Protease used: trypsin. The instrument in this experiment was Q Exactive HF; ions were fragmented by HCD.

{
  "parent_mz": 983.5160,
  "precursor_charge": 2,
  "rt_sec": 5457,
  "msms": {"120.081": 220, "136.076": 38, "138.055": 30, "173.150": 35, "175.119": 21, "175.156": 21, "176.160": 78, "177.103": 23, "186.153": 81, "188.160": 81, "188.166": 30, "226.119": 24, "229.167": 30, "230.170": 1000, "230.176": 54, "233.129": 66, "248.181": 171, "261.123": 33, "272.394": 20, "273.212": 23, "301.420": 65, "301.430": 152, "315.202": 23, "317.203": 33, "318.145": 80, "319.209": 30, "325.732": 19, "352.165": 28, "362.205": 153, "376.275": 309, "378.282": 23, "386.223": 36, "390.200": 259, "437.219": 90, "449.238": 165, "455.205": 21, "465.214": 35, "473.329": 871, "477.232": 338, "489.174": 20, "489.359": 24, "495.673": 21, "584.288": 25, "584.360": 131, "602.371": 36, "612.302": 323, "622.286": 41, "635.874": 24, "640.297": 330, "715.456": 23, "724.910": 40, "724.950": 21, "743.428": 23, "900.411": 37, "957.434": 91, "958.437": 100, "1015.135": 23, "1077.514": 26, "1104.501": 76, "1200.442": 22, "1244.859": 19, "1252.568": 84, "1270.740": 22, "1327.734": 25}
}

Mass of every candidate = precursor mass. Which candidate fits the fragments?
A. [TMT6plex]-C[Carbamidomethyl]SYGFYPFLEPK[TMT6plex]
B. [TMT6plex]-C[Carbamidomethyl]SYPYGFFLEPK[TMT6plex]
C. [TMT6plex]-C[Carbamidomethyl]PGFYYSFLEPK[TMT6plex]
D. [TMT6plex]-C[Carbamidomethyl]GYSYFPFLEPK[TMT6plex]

Answer: B

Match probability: 99%
Peak assignments:
120.081	imm. F
136.076	imm. Y
230.170	tag ion
233.129	int YP-CO
261.123	int YP
318.145	int PYG
352.165	int GFF
362.205	a(1)
376.275	y(1)
390.200	b(1)
449.238	a(2)
465.214	int PYGF
473.329	y(2)
477.232	b(2)
584.360	y(3)-H2O
602.371	y(3)
612.302	a(3)
622.286	b(3)-H2O
640.297	b(3)
715.456	y(4)
900.411	b(5)
957.434	b(6)
958.437	b(6) 13C
1104.501	b(7)